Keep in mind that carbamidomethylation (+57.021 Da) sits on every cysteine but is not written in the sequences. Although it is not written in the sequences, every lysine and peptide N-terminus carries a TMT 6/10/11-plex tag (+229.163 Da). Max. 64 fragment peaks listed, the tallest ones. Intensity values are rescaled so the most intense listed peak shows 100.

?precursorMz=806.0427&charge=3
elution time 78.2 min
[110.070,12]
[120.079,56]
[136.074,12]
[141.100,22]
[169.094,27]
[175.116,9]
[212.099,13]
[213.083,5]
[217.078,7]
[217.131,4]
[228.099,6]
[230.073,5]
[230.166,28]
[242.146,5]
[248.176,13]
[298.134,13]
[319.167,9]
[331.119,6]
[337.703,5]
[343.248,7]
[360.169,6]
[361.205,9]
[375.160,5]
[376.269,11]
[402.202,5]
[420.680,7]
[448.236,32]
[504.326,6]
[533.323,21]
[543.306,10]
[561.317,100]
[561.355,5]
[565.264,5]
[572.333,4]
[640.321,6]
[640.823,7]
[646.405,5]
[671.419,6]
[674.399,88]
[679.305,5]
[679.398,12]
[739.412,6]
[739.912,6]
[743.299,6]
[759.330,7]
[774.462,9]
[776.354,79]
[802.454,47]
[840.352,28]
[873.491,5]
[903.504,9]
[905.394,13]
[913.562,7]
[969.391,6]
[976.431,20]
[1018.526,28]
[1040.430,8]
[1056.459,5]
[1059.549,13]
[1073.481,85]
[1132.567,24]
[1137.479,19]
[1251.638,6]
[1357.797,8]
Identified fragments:
175.116	y1
319.167	y3
743.299	y6
840.352	y7
420.680	y7 2+
969.391	y8
1040.430	y9
1137.479	y10
361.205	b1
448.236	b2
561.317	b3
674.399	b4
802.454	b5
903.504	b6
1018.526	b7
1132.567	b8
402.202	y4-CH4SO
565.264	y5-CH4SO
679.305	y6-CH4SO
776.354	y7-CH4SO
905.394	y8-CH4SO
1073.481	y10-CH4SO
976.431	y17-NH3 2+
543.306	b3-H2O
533.323	a3
646.405	a4
774.462	a5
141.100	internal PA-CO
169.094	internal PA
212.099	internal PN
217.078	internal TD
230.073	internal DN
242.146	internal IQ
298.134	internal PAE
331.119	internal TDN
375.160	internal PNY
120.079	imm F
136.074	imm Y
230.166	intact tag
Peptide call: MSIIQTDNFPAEPNYM[+15.9949]GSR
Assignment confidence: very high
Not ruled out: none
PTMs: oxidation on M16
Elemental formula: C101[13C]4H163N26[15N]O34S2
Calculated monoisotopic mass: 2415.1402 Da
Precursor mass error: -14.0 ppm
Share of listed intensity explained: 83%
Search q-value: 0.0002
Source protein: Protocadherin 17 (Pcdh17, Q5HZI5)
Taxon: Mus musculus
Neutral mass: 2415.106 Da
Stretches of unproven order: N14-M16, G17-S18

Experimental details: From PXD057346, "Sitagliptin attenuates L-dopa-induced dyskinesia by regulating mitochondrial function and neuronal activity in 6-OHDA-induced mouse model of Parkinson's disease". organism=Mus musculus. Recorded for this sample: run type: fraction series; material: striatum; mixed conditions: vehicle + L-dopa and sitagliptin + L-dopa; fraction: fraction 03. Proteins were cut into peptides with trypsin. Acquired on Orbitrap Exploris 240 with HCD.